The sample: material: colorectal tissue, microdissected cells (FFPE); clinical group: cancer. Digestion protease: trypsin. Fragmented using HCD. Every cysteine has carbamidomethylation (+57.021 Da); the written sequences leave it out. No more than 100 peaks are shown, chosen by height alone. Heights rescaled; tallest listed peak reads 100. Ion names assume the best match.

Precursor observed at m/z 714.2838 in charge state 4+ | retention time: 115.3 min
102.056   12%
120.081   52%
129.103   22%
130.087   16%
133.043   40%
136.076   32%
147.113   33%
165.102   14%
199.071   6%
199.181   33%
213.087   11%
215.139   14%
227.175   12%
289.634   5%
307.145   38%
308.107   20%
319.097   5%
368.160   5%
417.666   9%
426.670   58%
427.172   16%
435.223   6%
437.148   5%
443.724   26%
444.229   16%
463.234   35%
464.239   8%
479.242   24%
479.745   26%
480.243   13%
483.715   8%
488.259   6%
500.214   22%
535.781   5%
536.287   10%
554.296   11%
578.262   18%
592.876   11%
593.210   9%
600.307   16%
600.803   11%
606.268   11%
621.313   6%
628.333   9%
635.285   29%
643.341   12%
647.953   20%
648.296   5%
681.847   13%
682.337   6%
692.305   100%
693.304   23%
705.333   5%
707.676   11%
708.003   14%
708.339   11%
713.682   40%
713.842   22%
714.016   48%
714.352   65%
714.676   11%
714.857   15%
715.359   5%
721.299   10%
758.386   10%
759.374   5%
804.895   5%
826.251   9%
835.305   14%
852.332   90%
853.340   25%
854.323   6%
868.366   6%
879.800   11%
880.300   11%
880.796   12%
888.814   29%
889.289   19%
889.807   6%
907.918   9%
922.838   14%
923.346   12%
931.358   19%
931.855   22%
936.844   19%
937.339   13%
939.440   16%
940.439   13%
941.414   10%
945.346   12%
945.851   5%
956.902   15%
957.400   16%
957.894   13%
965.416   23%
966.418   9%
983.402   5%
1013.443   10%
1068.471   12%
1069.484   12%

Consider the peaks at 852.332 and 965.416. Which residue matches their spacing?
Delta = 113.084; match: leucine or isoleucine (L/I) (residue mass 113.084).

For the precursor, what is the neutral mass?
Mass (neutral) 2853.106 Da, computed as (m/z − 1.00728) × 4.

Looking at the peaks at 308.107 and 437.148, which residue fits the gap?
gap=129.041; residue=glutamate (E); residue mass=129.043

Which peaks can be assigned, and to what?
{"147.113": "y1 +K", "307.145": "y2 +C", "463.234": "y4 +GV", "578.262": "y5 +N(+0.98)", "289.634": "y5++", "635.285": "y6 +G", "692.305": "y7 +G", "852.332": "y8 +C", "426.670": "y8++", "965.416": "y9 +I", "941.414": "y17++", "308.107": "b2 +FC", "437.148": "b3 +E", "826.251": "b6 +CDN", "888.814": "b14++", "945.346": "b15++ +L", "129.103": "y1-H2O", "130.087": "y1-NH3", "835.305": "y8-NH3", "879.800": "b14-H2O++", "936.844": "b15-NH3++", "199.181": "int LI-CO", "227.175": "int LI", "444.229": "int GLIC", "102.056": "imm(E)", "120.081": "imm(F)", "133.043": "imm(C(cam))", "427.172": "y8++ M+1", "464.239": "y4 M+1", "693.304": "y7 M+1", "853.340": "y8 M+1", "880.300": "b14-H2O++ M+1", "880.796": "b14-H2O++ M+2", "937.339": "b15-NH3++ M+1", "945.851": "b15++ M+1", "966.418": "y9 M+1"}

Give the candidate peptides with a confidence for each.
FCECDNFNCDRSNGLICGGN(+0.98)GVCK
Estimated confidence: 99%